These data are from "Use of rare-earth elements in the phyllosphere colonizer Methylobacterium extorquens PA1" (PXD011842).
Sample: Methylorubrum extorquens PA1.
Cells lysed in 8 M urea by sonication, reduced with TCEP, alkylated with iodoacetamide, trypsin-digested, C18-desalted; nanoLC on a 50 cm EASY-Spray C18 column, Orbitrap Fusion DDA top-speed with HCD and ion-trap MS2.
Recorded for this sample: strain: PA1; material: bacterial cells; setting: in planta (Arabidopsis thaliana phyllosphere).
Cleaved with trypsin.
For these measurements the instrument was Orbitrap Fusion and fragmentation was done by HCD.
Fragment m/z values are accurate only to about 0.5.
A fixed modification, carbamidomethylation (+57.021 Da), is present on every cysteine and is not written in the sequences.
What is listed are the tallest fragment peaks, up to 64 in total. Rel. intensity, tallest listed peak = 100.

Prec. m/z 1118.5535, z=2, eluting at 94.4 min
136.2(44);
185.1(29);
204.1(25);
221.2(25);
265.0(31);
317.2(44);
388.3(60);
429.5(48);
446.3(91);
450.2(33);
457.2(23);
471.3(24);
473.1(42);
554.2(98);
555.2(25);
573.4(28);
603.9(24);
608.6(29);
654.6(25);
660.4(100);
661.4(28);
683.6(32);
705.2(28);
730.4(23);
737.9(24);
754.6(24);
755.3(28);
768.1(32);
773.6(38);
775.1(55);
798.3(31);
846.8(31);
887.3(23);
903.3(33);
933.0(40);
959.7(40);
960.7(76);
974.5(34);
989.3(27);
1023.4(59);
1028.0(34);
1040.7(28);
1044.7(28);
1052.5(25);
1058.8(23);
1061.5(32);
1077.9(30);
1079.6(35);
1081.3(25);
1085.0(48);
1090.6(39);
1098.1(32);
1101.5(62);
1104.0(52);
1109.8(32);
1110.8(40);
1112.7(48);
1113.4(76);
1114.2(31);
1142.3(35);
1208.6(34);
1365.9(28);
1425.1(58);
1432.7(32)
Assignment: [Gln->pyro-Glu]-QLYTTNGTSNDVSVIDVEGLK 90%
Mods: cyclisation to pyroglutamate on the N-terminus
Precursor mass error: +0.8 ppm
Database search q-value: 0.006
Precursor neutral mass: 2235.092 Da
Order not fixed by the main ion series: Q1-Y3, T4-D11, S13-V14, D16-V17, G19-K21
Annotation: imm(Y) 136.2, y3 317.2, b3 388.3, y4 446.3, b4-H2O 471.3, b5-NH3 573.4, y6 660.4, y6 13C 661.4, y7 773.6, y9 959.7, y10-H2O 1040.7, y10 1058.8, prec-H2O++ 1109.8